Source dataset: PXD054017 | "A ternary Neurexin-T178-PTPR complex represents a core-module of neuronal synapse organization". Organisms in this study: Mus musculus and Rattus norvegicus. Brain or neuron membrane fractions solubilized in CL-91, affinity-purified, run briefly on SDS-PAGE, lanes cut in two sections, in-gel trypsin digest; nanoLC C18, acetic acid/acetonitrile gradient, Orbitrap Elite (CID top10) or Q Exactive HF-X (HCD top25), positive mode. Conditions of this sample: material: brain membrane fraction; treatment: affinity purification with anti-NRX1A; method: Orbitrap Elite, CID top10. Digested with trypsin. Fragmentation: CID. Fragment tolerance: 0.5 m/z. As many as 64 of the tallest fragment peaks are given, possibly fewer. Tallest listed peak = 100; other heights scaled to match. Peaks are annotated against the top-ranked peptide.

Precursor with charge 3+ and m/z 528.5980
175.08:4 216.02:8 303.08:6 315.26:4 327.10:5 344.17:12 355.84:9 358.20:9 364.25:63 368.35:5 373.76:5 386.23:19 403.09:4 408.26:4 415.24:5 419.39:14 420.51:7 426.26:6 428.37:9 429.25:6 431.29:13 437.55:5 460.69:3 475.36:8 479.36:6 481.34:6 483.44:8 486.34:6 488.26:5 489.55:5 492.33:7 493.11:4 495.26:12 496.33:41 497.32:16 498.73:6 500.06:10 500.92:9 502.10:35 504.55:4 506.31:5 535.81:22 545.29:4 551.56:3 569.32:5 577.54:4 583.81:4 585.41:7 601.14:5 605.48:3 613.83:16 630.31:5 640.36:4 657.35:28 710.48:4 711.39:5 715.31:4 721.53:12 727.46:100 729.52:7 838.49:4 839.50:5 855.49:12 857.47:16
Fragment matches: 175.08 = y1+ +R; 431.29 = y3+ +QQ; 630.31 = y5+ +QA; 727.46 = y6+ +P; 364.25 = y6++; 855.49 = y7+ +Q; 428.37 = y7++; 492.33 = y8++ +Q; 535.81 = y9++ +S; 585.41 = y10++ +V; 613.83 = y11++ +G; 657.35 = y12++ +S; 721.53 = y13++ +Q; 358.20 = b4+; 415.24 = b5+ +G; 729.52 = b8+ +VSQ; 857.47 = b9+ +Q; 496.33 = b6-H2O+; 711.39 = b8-H2O+
Peptide: AAQSGVSQQPQAQQR - 99%
Molecular formula: C63H106N24O24 | Error: -5.7 ppm | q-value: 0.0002 | Precursor neutral mass: 1582.772 Da | Residues the ladder does not order: Q11-A12